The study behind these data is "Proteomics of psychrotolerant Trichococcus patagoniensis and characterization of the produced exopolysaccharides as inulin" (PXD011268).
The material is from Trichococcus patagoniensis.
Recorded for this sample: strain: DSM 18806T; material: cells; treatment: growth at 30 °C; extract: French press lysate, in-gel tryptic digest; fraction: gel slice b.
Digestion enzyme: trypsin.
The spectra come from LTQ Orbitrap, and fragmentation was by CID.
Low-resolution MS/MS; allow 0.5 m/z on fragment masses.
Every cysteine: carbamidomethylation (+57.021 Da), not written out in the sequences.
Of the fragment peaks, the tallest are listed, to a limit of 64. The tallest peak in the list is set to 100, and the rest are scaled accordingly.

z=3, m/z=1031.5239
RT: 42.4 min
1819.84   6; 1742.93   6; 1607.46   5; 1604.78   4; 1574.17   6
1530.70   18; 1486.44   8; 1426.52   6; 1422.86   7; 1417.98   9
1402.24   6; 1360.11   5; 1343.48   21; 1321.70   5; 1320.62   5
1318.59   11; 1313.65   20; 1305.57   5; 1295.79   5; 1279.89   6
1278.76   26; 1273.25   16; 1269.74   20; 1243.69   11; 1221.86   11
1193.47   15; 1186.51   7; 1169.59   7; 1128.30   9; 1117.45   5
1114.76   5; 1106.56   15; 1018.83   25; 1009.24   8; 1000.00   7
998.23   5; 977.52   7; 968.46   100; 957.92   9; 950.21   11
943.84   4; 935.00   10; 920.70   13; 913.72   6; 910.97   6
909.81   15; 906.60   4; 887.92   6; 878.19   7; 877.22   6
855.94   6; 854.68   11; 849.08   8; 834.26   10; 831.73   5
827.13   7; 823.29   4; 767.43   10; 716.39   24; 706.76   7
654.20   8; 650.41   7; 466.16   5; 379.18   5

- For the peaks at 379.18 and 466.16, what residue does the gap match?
  Taking the difference yields 86.98, in agreement with serine (S), residue mass 87.03.

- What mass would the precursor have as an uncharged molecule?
  3091.550 Da, calculated as (m/z − 1.00728) × 3.

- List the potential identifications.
  AAFVIEDETDKVLVNQNGEEALGIASMTK (99%)

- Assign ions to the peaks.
  b24++ at 1278.76, b13++ or y14-NH3++ at 716.39, b24-H2O++ at 1269.74, b14 at 1530.70, b22++ at 1193.47, b23++ at 1221.86, b12 at 1318.59, b17-H2O++ at 935.00, b21-H2O++ at 1128.30, y6 at 650.41, y17++ at 887.92, y26++ at 1402.24, y16++ at 831.73, y13 at 1320.62, y4 at 466.16, y3 at 379.18, b17++ at 943.84

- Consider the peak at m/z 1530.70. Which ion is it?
  The ion at m/z 1530.70 is b14, corresponding to the first 14 residues (AAFVIEDETDKVLV), charge 1+.

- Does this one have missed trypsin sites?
  1 (after K11).